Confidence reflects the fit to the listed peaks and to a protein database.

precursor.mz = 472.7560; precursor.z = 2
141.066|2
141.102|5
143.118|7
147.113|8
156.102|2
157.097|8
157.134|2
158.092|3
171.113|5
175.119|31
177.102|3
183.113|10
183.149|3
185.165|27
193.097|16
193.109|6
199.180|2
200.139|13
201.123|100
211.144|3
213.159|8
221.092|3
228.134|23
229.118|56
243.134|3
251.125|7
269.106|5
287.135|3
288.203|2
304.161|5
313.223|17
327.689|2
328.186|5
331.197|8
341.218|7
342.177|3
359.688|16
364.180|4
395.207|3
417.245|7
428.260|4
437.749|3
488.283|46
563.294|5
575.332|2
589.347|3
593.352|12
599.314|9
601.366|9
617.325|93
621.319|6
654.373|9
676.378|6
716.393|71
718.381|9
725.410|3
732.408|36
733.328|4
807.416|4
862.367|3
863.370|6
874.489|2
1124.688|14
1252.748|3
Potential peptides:
1. DLVEALER (99%)
Modifications: none; Formula: C40H69N11O15; Calculated monoisotopic mass: 943.4975 Da; Error: -0.0 ppm; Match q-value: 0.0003; Order taken from the database: D1-L2
Peaks accounted for: y1-NH3 = 158.092, y1 = 175.119, int(LV-CO) = 185.165, a2 = 201.123, int(LV) = 213.159, b2 = 229.118, int(LE) = 243.134, y2-NH3 = 287.135, y2 = 304.161, b3 = 328.186, y3 = 417.245, y4 = 488.283, y5-H2O = 599.314, y5 = 617.325, y6 = 716.393

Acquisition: Sample source (organism): Mus musculus. Sample details: material: RNA pull-down eluate from differentiated neuronal cell lysate; extract: desthiobiotinylated RNA affinity purification. Digestion enzyme: trypsin. Source instrument: Q Exactive HF. Charge deconvolution was applied to those fragments whose charge was readable.